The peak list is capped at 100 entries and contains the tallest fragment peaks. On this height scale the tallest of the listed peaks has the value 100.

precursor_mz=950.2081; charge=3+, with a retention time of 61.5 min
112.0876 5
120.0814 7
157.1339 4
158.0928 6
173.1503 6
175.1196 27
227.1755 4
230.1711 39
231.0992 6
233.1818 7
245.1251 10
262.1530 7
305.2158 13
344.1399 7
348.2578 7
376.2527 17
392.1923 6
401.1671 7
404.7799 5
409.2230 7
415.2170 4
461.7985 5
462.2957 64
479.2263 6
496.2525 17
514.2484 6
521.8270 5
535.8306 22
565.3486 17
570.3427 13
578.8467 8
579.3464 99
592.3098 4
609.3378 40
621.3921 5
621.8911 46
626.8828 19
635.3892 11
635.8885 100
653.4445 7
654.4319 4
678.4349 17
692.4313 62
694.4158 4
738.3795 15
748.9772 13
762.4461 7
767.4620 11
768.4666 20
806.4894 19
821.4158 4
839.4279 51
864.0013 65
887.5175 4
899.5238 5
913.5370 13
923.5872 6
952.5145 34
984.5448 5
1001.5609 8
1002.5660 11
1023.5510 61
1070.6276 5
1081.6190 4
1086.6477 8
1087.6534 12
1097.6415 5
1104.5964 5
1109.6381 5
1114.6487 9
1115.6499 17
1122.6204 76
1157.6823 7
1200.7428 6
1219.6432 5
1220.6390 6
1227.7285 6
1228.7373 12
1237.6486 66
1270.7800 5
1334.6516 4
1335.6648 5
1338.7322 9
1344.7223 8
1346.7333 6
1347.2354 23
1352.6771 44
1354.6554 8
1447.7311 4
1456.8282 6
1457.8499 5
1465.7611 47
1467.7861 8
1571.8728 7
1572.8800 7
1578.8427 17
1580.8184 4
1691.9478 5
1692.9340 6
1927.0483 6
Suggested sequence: [+304.2071]-AK[+304.2071]DFSLILDDVAITELSFSR, probability 0.99
Modifications: a TMTpro tag on the N-terminus and a TMTpro tag on K2
Chemical formula: C117[13C]14H212N26[15N]4O39
Calculated mass: 2847.5879 Da
Bond coverage: 19 of 19
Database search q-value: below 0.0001
Protein: Prohibitin-2 (Phb2, O35129)
Species: Mus musculus
Measured neutral mass: 2847.602 Da
What each peak is: b6++ (635.8885); b5++ (579.3464); y10 (1122.6204); y11 (1237.6486); b10++ (864.0013); b3++ (462.2957); b7++ (692.4313); y9 (1023.5510); y7 (839.4279); y13 (1465.7611); y12 (1352.6771); y5 (609.3378); y8 (952.5145); y1 (175.1196); b4++ (535.8306); b9++ (806.4894); b6-H2O++ (626.8828); y4 (496.2525); y14 (1578.8427); b1 (376.2527); y6 (738.3795); tag ion (305.2158); b8++ (748.9772); b5-H2O++ (570.3427); b11++ (913.5370); y2-NH3 (245.1251); immonium F (120.0814); y3 (409.2230); b5 (1157.6823); a1 (348.2578); y2 (262.1530); int. DDVA (401.1671); y11-H2O iso1 (1220.6390); y1-NH3 (158.0928); b3 (923.5872); int. TE (231.0992); y3-NH3 (392.1923); y4-NH3 (479.2263); y11-H2O (1219.6432); b6 (1270.7800); immonium R-NH3 (112.0876); b2++ (404.7799); y5-NH3 (592.3098); y7-H2O (821.4158); int. LI (227.1755)

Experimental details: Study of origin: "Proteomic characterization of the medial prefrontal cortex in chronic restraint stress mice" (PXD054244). The sample under study is from Mus musculus. Experimental condition: material: medial prefrontal cortex. For digestion, trypsin was used. Data acquired on Orbitrap Fusion Lumos.